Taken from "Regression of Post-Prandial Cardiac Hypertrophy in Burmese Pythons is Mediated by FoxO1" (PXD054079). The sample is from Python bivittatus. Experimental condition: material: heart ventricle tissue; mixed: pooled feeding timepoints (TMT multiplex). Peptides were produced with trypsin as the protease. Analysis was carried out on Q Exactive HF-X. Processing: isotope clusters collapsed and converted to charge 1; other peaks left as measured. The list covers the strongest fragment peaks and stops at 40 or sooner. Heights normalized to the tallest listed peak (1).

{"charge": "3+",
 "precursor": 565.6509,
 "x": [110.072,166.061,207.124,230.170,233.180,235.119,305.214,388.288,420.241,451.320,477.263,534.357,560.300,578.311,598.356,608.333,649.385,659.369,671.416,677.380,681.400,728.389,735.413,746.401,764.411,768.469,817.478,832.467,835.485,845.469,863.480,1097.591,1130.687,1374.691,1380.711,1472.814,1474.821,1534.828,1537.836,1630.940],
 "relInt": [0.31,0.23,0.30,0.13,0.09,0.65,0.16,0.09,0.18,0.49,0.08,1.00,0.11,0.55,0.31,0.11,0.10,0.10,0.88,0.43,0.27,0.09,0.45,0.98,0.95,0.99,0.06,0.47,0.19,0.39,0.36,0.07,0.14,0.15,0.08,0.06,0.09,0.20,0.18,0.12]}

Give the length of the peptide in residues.
10 residues in total.

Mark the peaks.
y1 +K[TMTpro] at 451.32; y2 +M[Oxidation] at 598.36; y3 +H at 735.41; y4 +P at 832.47; b1 +[TMTpro]-N[Deamidated] at 420.24; b2 +G at 477.26; b3 +T at 578.31; b4 +V at 677.38; b5 +S at 764.41; b6 +V at 863.48; b8 +PH at 1097.59; y2-CH4SO at 534.36; y3-CH4SO at 671.42; y4-CH4SO at 768.47; b3-H2O at 560.30; b4-H2O at 659.37; b5-H2O at 746.40; b6-H2O at 845.47; a4 at 649.39; a6 at 835.49; PH-CO internal at 207.12; PH internal at 235.12; immonium H at 110.07; cleaved tag at 305.21

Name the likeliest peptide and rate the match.
[TMTpro]-N[Deamidated]GTVSVPHM[Oxidation]K[TMTpro] (firm, 99%)

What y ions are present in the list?
y1, y2, y3 and y4.

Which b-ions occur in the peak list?
b1, b2, b3, b4, b5, b6 and b8.

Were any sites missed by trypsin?
None were missed.

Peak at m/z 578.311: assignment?
m/z 578.311 corresponds to b3, i.e. the first 3 residues (NGT), charge 1+.